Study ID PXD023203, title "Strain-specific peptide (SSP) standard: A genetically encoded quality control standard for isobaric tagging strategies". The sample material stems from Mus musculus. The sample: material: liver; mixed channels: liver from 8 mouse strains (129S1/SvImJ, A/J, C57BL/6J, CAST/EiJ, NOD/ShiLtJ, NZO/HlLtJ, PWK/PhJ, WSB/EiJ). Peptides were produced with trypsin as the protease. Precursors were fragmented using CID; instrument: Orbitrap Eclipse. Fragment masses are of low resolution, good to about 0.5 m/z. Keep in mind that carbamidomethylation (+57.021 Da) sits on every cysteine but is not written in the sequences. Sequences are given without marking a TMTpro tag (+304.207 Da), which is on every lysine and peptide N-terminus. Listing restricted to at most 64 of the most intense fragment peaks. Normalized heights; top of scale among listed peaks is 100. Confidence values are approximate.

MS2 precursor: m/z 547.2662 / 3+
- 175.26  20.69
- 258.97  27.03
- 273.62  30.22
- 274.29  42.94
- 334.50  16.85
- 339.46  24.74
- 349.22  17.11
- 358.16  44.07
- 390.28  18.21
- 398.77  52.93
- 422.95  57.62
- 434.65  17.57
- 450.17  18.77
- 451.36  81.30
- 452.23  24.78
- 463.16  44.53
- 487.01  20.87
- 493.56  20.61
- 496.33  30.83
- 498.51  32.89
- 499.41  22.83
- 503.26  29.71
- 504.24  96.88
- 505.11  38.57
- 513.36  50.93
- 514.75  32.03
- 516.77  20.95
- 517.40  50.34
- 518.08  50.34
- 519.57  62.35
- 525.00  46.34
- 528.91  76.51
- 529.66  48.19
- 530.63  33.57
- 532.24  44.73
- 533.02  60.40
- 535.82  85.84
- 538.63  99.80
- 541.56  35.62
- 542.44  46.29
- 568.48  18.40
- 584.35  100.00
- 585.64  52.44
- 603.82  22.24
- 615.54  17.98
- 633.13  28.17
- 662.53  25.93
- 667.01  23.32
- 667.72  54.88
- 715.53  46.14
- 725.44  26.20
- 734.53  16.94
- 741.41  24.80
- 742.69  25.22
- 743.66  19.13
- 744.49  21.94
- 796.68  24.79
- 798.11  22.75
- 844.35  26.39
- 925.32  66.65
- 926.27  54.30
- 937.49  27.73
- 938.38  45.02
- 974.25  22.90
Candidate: AQYEEMANHSR
Match confidence: 0.99
Modifications: only the fixed ones; Chemical formula: C62[13C]7H107N19[15N]2O23S; Calculated mass: 1638.7745 Da; Share of listed intensity explained: 27%; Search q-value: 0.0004; From protein: Keratin, type II cytoskeletal 7 (Krt7, Q9DCV7); Species: Mus musculus; Residues the ladder does not order: Y3-E4, N8-S10
Peak annotations:
175.26 → y1 +R
513.36 → y4 +NHS
584.35 → y5 +A
715.53 → y6 +M
358.16 → y6(2+)
844.35 → y7 +E
422.95 → y7(2+)
633.13 → y10(2+) +QYE
504.24 → b2 +AQ
463.16 → b5(2+) +YEE
528.91 → b6(2+) +M
349.22 → y6-H2O(2+)
541.56 → prec-H2O(3+)
505.11 → b2 M+1